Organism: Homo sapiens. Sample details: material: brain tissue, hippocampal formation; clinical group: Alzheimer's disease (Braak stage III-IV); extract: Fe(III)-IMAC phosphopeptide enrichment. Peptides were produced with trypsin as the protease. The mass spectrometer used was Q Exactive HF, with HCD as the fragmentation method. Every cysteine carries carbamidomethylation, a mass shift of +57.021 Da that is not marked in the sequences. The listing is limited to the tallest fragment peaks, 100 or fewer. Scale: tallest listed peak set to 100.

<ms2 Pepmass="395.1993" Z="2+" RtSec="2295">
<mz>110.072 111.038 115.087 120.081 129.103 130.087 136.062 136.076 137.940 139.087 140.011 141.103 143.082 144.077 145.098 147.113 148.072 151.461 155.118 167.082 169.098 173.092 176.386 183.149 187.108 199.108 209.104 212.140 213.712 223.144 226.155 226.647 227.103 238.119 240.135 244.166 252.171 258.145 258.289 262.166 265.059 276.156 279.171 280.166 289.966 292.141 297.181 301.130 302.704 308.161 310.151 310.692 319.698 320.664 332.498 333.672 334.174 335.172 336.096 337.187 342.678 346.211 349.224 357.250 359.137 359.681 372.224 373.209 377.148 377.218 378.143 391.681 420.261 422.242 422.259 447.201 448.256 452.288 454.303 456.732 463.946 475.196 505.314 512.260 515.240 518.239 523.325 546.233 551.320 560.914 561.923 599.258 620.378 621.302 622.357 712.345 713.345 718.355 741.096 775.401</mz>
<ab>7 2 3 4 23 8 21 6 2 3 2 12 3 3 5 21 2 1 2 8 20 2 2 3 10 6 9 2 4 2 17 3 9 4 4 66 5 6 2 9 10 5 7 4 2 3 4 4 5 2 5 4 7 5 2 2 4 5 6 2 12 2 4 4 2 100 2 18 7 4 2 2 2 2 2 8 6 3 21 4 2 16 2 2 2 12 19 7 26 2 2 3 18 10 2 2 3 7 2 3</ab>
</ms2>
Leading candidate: APS(ph)PLPK, probability 99%
Chemical formula: C33H57N8O12P
Calculated monoisotopic mass: 788.3834 Da
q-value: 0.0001
Neutral mass: 788.384 Da
Peak labels: 129.103: y1-18, 130.087: y1-17, 141.103: a2, 147.113: y1, 169.098: b2, 226.155: y2-18, 238.119: b3-98, 244.166: y2, 262.166: y5-98(2+), 265.059: int. PS(ph), 310.692: y6-98(2+), 335.172: b4-98, 336.096: b3, 346.211: parent-98(2+), 357.250: y3, 359.681: y6(2+), 378.143: int. S(ph)PL, 448.256: b5-98, 454.303: y4, 475.196: int. PS(ph)PL, 518.239: a5, 523.325: y5-98, 546.233: b5, 620.378: y6-98, 621.302: y5, 718.355: y6